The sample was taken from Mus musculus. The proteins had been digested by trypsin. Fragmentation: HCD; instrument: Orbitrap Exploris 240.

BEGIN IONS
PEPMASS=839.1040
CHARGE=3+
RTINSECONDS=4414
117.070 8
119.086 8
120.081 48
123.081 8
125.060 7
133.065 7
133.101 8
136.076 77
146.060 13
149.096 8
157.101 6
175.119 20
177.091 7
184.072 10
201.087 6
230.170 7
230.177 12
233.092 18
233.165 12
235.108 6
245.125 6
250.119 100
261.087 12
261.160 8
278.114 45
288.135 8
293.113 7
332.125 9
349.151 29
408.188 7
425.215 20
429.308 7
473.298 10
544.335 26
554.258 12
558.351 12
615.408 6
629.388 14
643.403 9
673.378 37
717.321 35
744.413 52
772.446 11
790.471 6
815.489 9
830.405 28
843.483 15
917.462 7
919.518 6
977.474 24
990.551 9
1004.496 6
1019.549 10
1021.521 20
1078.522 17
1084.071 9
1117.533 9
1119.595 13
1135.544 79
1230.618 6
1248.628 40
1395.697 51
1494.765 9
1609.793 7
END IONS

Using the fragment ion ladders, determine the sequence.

Precursor at m/z 839.1040 and 3+, hence neutral mass 2514.290 Da.

We read the y series from the C-terminus, starting from water plus a proton (19.018):
y1 175.119: +156.101 = R
y3 425.215: +250.096 = tentatively S + Y, order unknown
y4 554.258: +129.043 = E
y5 717.321: +163.063 = Y
y6 830.405: +113.084 = L/I
y7 977.474: +147.069 = F
y8 1078.522: +101.048 = T
y9 1135.544: +57.022 = G
y10 1248.628: +113.084 = L/I
y11 1395.697: +147.069 = F
y12 1494.765: +99.068 = V
y13 1609.793: +115.028 = D
MH+ minus the last y ion: 905.50 = residues left unassigned

b ladder, read from the N-terminal end, beginning with a proton (1.007):
b2 278.114: +277.107 = tentatively N + Y, order unknown
b3 349.151: +71.037 = A
b? 1021.521: +672.370 = residues left unassigned

Across the two ladders, b 349.151 to the complement of y 1609.793: 557.36 = residues left unassigned

Result: (277.107 Da)A(557.36 Da)DVFLGTFLYE(250.096 Da)R, incomplete where a mass is shown. I and L are not distinguished.

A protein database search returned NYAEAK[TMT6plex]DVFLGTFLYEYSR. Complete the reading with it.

277.107 Da is NY, whose residues add up to 277.106.
557.36 Da is EAK[TMT6plex], whose residues add up to 557.338.
250.096 Da is YS, whose residues add up to 250.095.
Whole peptide: calculated 2514.263 Da, measured 2514.290.

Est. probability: 99%
Interpreted peaks: {"175.119": "y1", "425.215": "y3", "554.258": "y4", "717.321": "y5", "830.405": "y6", "977.474": "y7", "1078.522": "y8", "1135.544": "y9", "1248.628": "y10", "1395.697": "y11", "1494.765": "y12", "1609.793": "y13", "1019.549": "y15^2+", "1084.071": "y16^2+", "1119.595": "y17^2+", "278.114": "b2", "349.151": "b3", "1021.521": "b7", "245.125": "y2-NH3", "408.188": "y3-NH3", "1117.533": "y9-H2O", "1230.618": "y10-H2O", "261.087": "b2-NH3", "332.125": "b3-NH3", "1004.496": "b7-NH3", "250.119": "a2", "201.087": "AE internal", "233.165": "FL-CO internal", "235.108": "YA internal", "261.160": "FL internal", "293.113": "YE internal", "629.388": "AEAK[TMT6plex] internal", "643.403": "AK[TMT6plex]DV internal", "673.378": "EAK[TMT6plex]D internal", "120.081": "imm. F", "136.076": "imm. Y", "230.170": "cleaved tag"}